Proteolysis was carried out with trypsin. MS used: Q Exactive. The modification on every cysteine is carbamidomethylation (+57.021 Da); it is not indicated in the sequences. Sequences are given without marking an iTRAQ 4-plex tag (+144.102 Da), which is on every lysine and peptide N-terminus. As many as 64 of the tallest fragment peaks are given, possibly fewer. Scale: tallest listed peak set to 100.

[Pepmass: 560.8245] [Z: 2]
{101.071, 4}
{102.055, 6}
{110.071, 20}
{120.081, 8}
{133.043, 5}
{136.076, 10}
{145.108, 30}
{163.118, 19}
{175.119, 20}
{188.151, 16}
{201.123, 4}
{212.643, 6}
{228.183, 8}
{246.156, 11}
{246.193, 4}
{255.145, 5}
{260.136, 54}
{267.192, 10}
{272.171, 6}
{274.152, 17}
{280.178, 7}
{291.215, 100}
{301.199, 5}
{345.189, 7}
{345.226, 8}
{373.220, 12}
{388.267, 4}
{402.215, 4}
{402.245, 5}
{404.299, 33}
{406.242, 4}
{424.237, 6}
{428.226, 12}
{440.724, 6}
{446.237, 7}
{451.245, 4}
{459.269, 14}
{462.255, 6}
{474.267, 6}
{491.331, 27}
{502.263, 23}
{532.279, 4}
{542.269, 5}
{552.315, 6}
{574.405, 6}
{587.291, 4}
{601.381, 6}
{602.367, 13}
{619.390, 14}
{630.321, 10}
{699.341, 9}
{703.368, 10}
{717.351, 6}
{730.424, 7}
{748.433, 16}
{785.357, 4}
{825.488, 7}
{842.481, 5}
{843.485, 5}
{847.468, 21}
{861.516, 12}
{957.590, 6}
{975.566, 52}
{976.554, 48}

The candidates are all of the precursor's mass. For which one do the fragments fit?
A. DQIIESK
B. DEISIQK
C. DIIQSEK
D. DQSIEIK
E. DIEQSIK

E: DIEQSIK.

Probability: 99%
Interpreted peaks: 101.071 = Imm-Q | 102.055 = Imm-E | 145.108 = tag ion | 201.123 = internal-SI | 260.136 = b1 | 291.215 = y1 | 345.226 = a2 | 373.220 = b2 | 404.299 = y2 | 474.267 = a3 | 491.331 = y3 | 502.263 = b3 | 552.315 = precursor-NH3^2 | 601.381 = y4-H2O | 602.367 = y4-NH3 | 619.390 = y4 | 630.321 = b4 | 699.341 = b5-H2O | 717.351 = b5 | 730.424 = y5-H2O | 748.433 = y5 | 861.516 = y6